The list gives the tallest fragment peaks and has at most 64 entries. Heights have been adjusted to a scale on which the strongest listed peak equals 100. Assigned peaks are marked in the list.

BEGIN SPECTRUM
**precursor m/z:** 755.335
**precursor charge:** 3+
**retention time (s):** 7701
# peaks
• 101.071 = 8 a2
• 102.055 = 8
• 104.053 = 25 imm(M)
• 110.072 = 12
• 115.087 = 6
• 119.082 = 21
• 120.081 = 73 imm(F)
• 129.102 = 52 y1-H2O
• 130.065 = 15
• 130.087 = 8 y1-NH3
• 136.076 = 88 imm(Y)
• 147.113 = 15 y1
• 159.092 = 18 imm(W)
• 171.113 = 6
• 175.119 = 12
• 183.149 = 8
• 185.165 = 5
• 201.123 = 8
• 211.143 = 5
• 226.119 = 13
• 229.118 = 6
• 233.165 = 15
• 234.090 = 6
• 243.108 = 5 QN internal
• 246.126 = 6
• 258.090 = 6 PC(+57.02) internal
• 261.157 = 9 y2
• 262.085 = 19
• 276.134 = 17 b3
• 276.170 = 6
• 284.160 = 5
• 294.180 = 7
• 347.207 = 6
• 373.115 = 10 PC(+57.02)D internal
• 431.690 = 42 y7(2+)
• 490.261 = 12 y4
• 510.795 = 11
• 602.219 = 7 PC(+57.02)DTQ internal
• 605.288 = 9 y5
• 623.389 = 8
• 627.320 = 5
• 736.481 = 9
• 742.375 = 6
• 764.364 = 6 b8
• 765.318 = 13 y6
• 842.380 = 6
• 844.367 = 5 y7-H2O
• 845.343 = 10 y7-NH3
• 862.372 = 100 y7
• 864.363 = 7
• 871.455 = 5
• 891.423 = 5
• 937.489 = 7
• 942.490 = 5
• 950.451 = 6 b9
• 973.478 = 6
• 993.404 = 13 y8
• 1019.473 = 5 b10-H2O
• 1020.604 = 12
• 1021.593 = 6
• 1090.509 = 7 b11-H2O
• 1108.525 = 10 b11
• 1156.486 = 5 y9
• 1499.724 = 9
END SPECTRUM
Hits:
  AGFVGGQFWSAYMPC(+57.02)DTQNK [0.99]
Mods: carbamidomethylation on C15; Molecular formula: C101H142N26O30S2; Monoisotopic mass: 2262.9827 Da; Share of listed intensity explained: 66%; Backbone bonds with an ion: 11 of 19; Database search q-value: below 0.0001; Source protein: Dipeptidase 1 (Dpep1, P31428)

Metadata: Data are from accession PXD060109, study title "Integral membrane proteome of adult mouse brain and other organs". Species: Mus musculus. Sample details: genotype: wild type; material: intestine; extract: integral membrane fraction (carbonate-extracted); time: adult. Peptides were generated by digestion with trypsin.